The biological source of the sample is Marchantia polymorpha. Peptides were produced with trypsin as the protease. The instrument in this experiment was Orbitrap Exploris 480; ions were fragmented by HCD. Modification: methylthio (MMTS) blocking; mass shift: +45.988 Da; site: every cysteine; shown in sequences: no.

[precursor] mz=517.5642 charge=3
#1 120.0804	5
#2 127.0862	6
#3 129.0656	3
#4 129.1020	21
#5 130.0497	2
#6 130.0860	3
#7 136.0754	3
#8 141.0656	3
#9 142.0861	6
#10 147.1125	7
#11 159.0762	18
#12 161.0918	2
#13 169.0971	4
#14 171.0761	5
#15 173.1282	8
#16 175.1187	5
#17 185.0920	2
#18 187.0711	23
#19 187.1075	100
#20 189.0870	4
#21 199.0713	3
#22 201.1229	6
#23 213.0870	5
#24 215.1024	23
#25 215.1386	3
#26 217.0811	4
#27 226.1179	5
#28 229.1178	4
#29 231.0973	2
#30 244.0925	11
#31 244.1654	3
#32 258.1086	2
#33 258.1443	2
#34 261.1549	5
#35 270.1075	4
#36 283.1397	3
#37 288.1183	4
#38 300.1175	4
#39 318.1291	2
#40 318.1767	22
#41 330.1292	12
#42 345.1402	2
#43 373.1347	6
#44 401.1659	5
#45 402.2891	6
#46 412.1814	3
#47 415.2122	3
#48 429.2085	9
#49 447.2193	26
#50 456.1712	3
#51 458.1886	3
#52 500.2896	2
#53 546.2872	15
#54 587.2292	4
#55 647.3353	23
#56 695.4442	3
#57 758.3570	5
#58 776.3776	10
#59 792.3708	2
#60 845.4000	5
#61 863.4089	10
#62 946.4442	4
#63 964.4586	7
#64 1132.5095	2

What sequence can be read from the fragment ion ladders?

Neutral precursor mass: 1549.671 Da, from m/z 517.5642 at charge 3+.

From a start of water plus a proton (19.018), the y ions read from the C-terminal end:
y1 147.1125: +128.0947 = K
y2 261.1549: +114.0424 = N
y3 318.1767: +57.0218 = G
y4 447.2193: +129.0426 = E
y5 546.2872: +99.0679 = V
y6 647.3353: +101.0481 = T
y7 776.3776: +129.0423 = E
y8 863.4089: +87.0313 = S
y9 964.4586: +101.0497 = T
Last y ion to MH+: 586.22 = a stretch of undetermined residues

Take a proton (1.007) as the start and read the b series from the N-terminus:
b2 215.1024: +214.0951 = a gap that fits D + V (order open)
b3 330.1292: +115.0268 = D
b4 401.1659: +71.0367 = A
b5 458.1886: +57.0227 = G
b6 587.2292: +129.0406 = E

The steps fix [214.0951 Da]DAGETSETVEGNK, where a mass stands for residues that they leave open.

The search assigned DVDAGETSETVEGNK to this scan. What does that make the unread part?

214.0951 Da is DV, whose residues add up to 214.095.
Whole peptide: calculated 1549.674 Da, measured 1549.671.

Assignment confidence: 0.99
Annotated peaks: {"internal AG": 129.0656, "y1-18": 129.1020, "y1-17": 130.0860, "y1": 147.1125, "internal DA-28": 159.0762, "internal TS-28": 161.0918, "internal TS-18": 171.0761, "internal TV-28": 173.1282, "internal DA": 187.0711, "a2": 187.1075, "internal TS": 189.0870, "internal SE-18": 199.0713, "internal TV": 201.1229, "internal ET-18": 213.0870, "b2": 215.1024, "internal SE": 217.0811, "internal VE": 229.1178, "internal ET": 231.0973, "internal DAG": 244.0925, "internal AGE": 258.1086, "y2": 261.1549, "internal GET-18": 270.1075, "internal GET": 288.1183, "internal ETS-18": 300.1175, "internal ETS": 318.1291, "y3": 318.1767, "b3": 330.1292, "internal DAGE": 373.1347, "b4": 401.1659, "y4-18": 429.2085, "y4": 447.2193, "b5": 458.1886, "y5": 546.2872, "b6": 587.2292, "y6": 647.3353, "y7": 776.3776, "y8-18": 845.4000, "y8": 863.4089, "y9-18": 946.4442, "y9": 964.4586, "y11-18": 1132.5095}